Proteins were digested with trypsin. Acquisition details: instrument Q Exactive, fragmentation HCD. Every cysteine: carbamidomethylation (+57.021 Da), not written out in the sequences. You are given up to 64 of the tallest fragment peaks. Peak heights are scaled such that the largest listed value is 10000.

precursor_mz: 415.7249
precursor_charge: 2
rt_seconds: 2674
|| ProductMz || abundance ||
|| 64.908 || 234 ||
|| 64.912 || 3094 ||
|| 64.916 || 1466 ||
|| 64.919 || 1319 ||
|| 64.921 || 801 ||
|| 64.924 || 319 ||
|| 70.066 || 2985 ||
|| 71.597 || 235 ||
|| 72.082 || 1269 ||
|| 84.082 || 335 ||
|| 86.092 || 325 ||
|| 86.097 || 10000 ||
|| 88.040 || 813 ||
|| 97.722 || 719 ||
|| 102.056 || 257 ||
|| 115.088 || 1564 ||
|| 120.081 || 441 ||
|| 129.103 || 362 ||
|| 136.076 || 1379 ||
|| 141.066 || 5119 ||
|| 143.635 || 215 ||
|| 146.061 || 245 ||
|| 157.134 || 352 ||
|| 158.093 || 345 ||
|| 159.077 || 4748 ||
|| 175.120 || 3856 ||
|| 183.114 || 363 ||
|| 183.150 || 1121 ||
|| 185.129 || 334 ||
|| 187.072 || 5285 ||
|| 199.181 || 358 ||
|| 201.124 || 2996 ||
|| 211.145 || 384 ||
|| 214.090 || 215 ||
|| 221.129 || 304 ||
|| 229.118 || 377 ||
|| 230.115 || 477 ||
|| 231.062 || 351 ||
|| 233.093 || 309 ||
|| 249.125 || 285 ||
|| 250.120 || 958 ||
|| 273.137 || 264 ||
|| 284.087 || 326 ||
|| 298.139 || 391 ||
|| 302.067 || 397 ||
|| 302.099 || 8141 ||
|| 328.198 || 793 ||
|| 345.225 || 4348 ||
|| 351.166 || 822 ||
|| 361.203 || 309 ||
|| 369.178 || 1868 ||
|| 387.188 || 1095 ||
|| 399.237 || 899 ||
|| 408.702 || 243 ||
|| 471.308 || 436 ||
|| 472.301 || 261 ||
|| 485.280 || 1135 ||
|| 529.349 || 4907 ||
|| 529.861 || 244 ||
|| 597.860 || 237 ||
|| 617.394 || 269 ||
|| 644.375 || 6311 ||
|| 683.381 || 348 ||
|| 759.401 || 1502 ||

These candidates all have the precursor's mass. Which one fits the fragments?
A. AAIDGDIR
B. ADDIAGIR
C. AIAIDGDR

The answer is ADDIAGIR, option B. Counting the matched b and y ions gives 2 for A, 7 for B and 3 for C.

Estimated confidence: 0.98
What each peak is:
- y1 +R, 175.12
- y3 +GI, 345.23
- y5 +IA, 529.35
- y6 +D, 644.38
- y7 +D, 759.40
- b2 +AD, 187.07
- b3 +D, 302.10
- y1-NH3, 158.09
- y3-NH3, 328.20
- y4-NH3, 399.24
- b3-H2O, 284.09
- a2, 159.08
- internal IA-CO, 157.13
- internal IA, 185.13
- internal DI-CO, 201.12
- internal DI, 229.12
- internal DD, 231.06
- immonium L/I, 86.10
- immonium D, 88.04